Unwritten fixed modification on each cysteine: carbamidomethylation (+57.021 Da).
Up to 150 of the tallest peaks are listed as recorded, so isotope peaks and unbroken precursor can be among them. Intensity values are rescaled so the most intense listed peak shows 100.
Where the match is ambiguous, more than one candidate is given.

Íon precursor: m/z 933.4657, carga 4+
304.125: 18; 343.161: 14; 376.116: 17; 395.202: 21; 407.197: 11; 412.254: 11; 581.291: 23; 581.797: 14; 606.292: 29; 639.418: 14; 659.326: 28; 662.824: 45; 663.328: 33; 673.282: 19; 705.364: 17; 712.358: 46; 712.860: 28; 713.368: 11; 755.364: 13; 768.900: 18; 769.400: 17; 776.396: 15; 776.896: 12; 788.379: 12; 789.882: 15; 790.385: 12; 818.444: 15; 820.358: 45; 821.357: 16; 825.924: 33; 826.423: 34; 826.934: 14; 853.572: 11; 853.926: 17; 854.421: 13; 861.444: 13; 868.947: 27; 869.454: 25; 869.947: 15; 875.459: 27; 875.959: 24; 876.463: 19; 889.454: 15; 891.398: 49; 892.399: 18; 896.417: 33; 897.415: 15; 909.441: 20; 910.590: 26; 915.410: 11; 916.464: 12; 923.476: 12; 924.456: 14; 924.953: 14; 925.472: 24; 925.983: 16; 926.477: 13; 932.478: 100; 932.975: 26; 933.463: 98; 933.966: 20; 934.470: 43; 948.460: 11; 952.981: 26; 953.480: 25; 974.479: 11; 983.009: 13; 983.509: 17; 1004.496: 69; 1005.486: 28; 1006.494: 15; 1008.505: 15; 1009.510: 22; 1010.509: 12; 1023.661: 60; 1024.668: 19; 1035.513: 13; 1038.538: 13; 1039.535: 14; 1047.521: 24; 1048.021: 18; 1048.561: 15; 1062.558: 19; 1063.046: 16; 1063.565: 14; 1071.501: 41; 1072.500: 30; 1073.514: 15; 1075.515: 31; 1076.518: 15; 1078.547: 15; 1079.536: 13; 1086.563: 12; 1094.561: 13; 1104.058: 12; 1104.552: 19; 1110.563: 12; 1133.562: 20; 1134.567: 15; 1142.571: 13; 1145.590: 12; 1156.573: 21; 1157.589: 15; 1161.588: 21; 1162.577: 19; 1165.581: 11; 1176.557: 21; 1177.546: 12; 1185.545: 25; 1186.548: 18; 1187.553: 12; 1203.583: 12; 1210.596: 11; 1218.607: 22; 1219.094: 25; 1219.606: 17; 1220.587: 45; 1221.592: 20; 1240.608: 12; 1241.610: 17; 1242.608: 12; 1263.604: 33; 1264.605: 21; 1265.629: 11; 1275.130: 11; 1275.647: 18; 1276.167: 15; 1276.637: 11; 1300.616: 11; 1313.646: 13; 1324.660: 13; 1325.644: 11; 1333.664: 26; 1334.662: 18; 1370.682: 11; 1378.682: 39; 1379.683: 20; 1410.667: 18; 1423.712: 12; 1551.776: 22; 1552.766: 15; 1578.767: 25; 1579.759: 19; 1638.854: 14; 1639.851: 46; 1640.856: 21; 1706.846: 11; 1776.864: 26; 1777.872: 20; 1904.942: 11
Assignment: HVLVAHNNEFYVLNVFDGSQLLSEGELVAQMEK with an M+1 precursor, 80%; alternatively HVLVAHNNEFYVLNVFDGSQ[Deamidated]LLSEGELVAQMEK, 10%; alternatively another sequence or form, 10%
Measured neutral mass: 3729.834 Da (M+1 peak)
Assignments (best match): 407.20 is y3 | 606.29 is y5 | 705.36 is y6 | 818.44 is y7 | 1004.50 is y9 | 1133.56 is y10 | 1220.59 is y11 | 1333.66 is y12 | 1161.59 is b10 | 581.29 is b10++ | 1324.66 is b11 | 662.82 is b11++ | 1423.71 is b12 | 712.36 is b12++ | 768.90 is b13++ | 825.92 is b14++ | 875.46 is b15++ | 1078.55 is b19++ | 1142.57 is b20++ | 909.44 is b24+++ | 412.25 is LVAQ internal | 581.80 is b10++ isotope | 663.33 is b11++ isotope | 712.86 is b12++ isotope | 713.37 is b12++ 2nd isotope | 769.40 is b13++ isotope | 826.42 is b14++ isotope | 875.96 is b15++ isotope | 876.46 is b15++ 2nd isotope | 1134.57 is y10 isotope | 1221.59 is y11 isotope | 1334.66 is y12 isotope

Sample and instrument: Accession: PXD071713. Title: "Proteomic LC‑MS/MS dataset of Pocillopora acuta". Derived from Pocillopora acuta. Digested with trypsin. Precursors were fragmented using HCD; instrument: Q Exactive HF.